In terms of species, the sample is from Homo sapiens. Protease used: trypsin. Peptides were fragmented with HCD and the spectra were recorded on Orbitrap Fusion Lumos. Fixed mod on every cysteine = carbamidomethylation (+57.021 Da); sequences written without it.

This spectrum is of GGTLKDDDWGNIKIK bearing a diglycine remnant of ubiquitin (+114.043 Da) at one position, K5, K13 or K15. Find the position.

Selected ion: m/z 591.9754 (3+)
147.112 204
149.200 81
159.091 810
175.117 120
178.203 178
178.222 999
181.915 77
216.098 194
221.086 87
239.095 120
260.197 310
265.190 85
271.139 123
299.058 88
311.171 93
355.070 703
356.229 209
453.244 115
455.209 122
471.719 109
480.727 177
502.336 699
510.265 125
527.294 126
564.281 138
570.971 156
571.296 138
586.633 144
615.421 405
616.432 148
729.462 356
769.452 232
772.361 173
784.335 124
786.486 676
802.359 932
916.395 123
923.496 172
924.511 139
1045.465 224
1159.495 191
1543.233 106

The modification must be on K13, not on K15, to fit y1 at 147.112 and y2 at 260.197. Compatible with y3 at 502.336, y6 at 786.486 and b8 at 802.359: K13. Not compatible: K5. So it is K13: GGTLKDDDWGNIK(gg)IK.

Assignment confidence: 99%
Peak labels: 147.112 is y1; 159.091 is Imm-W; 216.098 is b3; 260.197 is y2; 311.171 is b4-H2O; 356.229 is int. IK(gg); 502.336 is y3; 527.294 is int. GNIK(gg); 615.421 is y4; 729.462 is y5; 769.452 is y6-NH3; 786.486 is y6; 802.359 is b8; 1045.465 is b10; 1159.495 is b11